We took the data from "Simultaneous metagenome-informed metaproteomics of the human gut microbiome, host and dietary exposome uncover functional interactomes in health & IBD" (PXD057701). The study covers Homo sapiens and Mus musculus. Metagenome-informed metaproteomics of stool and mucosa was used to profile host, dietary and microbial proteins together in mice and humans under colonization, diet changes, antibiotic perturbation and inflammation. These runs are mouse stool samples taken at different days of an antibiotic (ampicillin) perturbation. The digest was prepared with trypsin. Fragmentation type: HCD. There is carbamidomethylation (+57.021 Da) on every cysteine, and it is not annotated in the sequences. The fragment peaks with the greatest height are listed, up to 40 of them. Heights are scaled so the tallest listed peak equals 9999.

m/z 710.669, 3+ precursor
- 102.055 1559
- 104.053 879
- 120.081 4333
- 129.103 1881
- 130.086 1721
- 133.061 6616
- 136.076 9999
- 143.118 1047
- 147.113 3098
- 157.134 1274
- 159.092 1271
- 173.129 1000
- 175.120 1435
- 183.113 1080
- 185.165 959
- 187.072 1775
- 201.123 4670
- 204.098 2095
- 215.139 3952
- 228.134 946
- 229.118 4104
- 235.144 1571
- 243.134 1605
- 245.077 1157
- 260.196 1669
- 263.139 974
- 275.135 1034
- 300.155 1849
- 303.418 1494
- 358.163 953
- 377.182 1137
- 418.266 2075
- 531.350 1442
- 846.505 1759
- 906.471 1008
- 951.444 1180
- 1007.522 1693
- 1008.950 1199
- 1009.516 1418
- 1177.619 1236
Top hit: IDEYAENTYYSDIISALK plus a sodium ion in place of a proton (+21.982 Da), site not determined (weak)
Measured neutral mass: 2128.985 Da
Matched peaks:
| m/z | ion |
|---|---|
| 147.11 | y1 |
| 260.20 | y2 |
| 418.27 | y4 |
| 531.35 | y5 |
| 846.51 | y8 |
| 951.44 | y16^2 |
| 1008.95 | y17^2 |
| 229.12 | b2 |
| 358.16 | b3 |
| 129.10 | y1-18 |
| 130.09 | y1-17 |
| 201.12 | a2 |
| 245.08 | internal DE |
| 102.06 | immonium E |
| 136.08 | immonium Y |